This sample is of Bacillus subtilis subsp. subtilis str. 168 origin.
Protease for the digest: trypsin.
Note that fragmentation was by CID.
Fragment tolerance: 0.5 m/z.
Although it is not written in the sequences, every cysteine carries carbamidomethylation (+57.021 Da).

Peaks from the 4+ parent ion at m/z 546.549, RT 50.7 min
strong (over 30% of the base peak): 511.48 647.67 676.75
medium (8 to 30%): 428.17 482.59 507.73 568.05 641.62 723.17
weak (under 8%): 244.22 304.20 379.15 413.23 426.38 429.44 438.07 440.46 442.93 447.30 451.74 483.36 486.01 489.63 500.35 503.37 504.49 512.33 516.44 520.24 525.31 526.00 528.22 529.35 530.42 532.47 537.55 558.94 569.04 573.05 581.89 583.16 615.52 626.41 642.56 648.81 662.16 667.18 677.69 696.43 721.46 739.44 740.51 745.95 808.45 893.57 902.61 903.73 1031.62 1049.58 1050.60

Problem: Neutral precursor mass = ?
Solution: 2182.167 Da, which is the difference m/z − 1.00728 multiplied by 4.

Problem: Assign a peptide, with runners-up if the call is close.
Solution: GVSPVEGLYFIGLPWQHKR
Estimated confidence: 0.99
Could also be: none

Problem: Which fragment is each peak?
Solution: y9+++ (379.15); y6++ (426.38); y10+++ (428.17); y11+++ (482.59); y8++ (511.48); b10-H2O++ (516.44); y9++ (568.05); b11-H2O++ (573.05); b11++ (581.89); y10++ (641.62); y16+++ (647.67); y17+++ (676.75); y11++ (723.17); b8+ (739.44); b8+ 13C (740.51); b9+ (902.61); b9+ 13C (903.73); b10+ (1049.58); b10+ 13C (1050.60)